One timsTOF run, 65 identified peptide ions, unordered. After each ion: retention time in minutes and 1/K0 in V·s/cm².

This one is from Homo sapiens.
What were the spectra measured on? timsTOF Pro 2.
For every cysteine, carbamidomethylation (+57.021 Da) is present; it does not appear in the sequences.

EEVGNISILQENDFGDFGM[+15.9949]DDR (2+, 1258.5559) RT 71.0 min; 1/K0 = 1.246
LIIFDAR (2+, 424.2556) RT 47.4 min; 1/K0 = 0.768
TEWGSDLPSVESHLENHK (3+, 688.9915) RT 45.6 min; 1/K0 = 0.841
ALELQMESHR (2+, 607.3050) RT 22.8 min; 1/K0 = 0.898
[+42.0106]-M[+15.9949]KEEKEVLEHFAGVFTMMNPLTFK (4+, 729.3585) RT 89.7 min; 1/K0 = 0.916
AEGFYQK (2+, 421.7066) RT 10.0 min; 1/K0 = 0.739
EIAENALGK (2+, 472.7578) RT 17.8 min; 1/K0 = 0.797
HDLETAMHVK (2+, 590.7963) RT 14.9 min; 1/K0 = 0.888
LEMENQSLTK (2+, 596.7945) RT 24.1 min; 1/K0 = 0.891
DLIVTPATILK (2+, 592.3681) RT 67.4 min; 1/K0 = 0.899
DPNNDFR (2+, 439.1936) RT 9.1 min; 1/K0 = 0.752
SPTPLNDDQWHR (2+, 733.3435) RT 26.2 min; 1/K0 = 0.959
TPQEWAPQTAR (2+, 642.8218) RT 23.6 min; 1/K0 = 0.888
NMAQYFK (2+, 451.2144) RT 27.7 min; 1/K0 = 0.770
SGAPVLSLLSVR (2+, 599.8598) RT 65.7 min; 1/K0 = 0.880
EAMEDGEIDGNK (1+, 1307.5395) RT 16.7 min; 1/K0 = 1.529
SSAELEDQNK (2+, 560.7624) RT 5.4 min; 1/K0 = 0.816
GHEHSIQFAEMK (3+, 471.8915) RT 24.6 min; 1/K0 = 0.767
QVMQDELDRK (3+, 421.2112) RT 14.8 min; 1/K0 = 0.697
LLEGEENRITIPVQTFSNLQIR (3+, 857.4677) RT 70.5 min; 1/K0 = 0.914
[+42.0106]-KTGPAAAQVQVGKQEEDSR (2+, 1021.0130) RT 67.2 min; 1/K0 = 1.245
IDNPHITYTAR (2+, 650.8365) RT 22.0 min; 1/K0 = 0.931
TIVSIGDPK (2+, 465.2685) RT 28.6 min; 1/K0 = 0.791
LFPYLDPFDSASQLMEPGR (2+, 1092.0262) RT 92.3 min; 1/K0 = 1.175
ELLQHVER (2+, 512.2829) RT 14.9 min; 1/K0 = 0.841
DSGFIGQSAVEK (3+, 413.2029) RT 49.6 min; 1/K0 = 0.699
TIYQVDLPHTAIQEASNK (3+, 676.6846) RT 48.7 min; 1/K0 = 0.859
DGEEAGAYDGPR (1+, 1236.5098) RT 16.6 min; 1/K0 = 1.500
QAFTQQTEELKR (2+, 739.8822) RT 18.5 min; 1/K0 = 0.974
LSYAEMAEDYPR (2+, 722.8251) RT 47.2 min; 1/K0 = 0.992
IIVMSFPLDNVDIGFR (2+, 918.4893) RT 90.8 min; 1/K0 = 1.061
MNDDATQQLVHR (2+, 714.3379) RT 20.1 min; 1/K0 = 0.969
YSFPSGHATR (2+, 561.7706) RT 14.3 min; 1/K0 = 0.863
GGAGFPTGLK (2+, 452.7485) RT 29.3 min; 1/K0 = 0.751
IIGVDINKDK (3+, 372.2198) RT 24.7 min; 1/K0 = 0.699
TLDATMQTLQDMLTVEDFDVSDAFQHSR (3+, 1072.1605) RT 102.5 min; 1/K0 = 1.036
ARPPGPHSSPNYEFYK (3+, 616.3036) RT 25.6 min; 1/K0 = 0.859
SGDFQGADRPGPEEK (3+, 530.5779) RT 12.7 min; 1/K0 = 0.772
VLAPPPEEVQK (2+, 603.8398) RT 26.3 min; 1/K0 = 0.887
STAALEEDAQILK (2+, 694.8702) RT 45.7 min; 1/K0 = 0.932
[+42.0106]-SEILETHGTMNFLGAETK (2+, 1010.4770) RT 38.8 min; 1/K0 = 1.111
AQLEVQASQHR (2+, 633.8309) RT 9.1 min; 1/K0 = 0.905
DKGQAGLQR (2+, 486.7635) RT 0.5 min; 1/K0 = 0.784
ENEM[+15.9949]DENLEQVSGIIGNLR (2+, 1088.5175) RT 67.5 min; 1/K0 = 1.142
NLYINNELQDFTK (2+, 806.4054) RT 58.9 min; 1/K0 = 1.036
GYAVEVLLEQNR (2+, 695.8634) RT 55.4 min; 1/K0 = 0.955
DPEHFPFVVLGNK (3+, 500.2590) RT 61.0 min; 1/K0 = 0.749
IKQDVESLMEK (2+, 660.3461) RT 29.8 min; 1/K0 = 0.941
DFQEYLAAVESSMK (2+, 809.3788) RT 81.6 min; 1/K0 = 1.077
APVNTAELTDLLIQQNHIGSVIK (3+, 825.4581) RT 73.8 min; 1/K0 = 0.968
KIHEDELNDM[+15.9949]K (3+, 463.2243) RT 31.7 min; 1/K0 = 0.724
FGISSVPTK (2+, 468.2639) RT 32.3 min; 1/K0 = 0.773
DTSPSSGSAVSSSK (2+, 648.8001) RT 6.9 min; 1/K0 = 0.903
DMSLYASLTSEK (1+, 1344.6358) RT 54.7 min; 1/K0 = 1.544
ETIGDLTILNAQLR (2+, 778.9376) RT 67.1 min; 1/K0 = 1.053
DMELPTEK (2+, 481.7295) RT 29.4 min; 1/K0 = 0.790
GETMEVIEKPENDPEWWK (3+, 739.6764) RT 55.4 min; 1/K0 = 0.854
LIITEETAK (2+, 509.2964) RT 26.6 min; 1/K0 = 0.817
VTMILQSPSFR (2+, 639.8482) RT 53.1 min; 1/K0 = 0.914
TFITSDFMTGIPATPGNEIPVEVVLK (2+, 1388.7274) RT 94.9 min; 1/K0 = 1.325
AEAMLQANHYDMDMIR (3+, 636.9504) RT 49.6 min; 1/K0 = 0.831
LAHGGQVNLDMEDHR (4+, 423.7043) RT 21.1 min; 1/K0 = 0.717
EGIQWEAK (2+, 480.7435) RT 25.7 min; 1/K0 = 0.797
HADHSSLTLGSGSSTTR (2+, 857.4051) RT 13.0 min; 1/K0 = 1.029
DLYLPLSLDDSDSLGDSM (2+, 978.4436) RT 97.9 min; 1/K0 = 1.115